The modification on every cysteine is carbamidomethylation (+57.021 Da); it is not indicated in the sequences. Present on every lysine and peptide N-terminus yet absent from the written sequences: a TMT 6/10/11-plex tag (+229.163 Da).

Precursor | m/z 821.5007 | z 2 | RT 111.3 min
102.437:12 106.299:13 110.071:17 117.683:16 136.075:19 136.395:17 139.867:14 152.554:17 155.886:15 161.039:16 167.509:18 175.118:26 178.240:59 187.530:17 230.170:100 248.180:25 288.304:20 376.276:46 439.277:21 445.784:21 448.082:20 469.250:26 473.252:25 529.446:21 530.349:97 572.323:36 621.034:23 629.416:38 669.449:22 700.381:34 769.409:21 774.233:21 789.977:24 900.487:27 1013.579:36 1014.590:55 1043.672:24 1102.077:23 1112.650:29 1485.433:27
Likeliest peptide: QDVQSLLVPGK
Conf.: 0.99
Competing matches: none
PTMs: only the fixed ones
Elemental formula: C68[13C]8H130N16[15N]2O21
Error: +0.1 ppm
Intensity explained: 43%
Bond coverage: 7 of 10
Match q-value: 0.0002
Protein match: Saccharopine dehydrogenase (NAD(+), L-glutamate-forming) (AASS, A0ABI7W0N0)
Organism: Felis catus
Order not shown by the fragments: Q1-D2, S5-L6, P9-G10
Peak identities: tag ion 230.170 | y3 530.349 | y1 376.276 | y4 629.416 | b3 572.323 | b7 1013.579 | b4 700.381 | b8 1112.650 | b6 900.487 | b2 473.252 | b5-H2O 769.409

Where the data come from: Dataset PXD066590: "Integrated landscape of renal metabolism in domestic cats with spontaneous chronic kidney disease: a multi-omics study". This sample is of Felis catus origin. The sample: material: kidney medulla. The peptides come from proteins digested with trypsin. Data were collected on Orbitrap Fusion Lumos.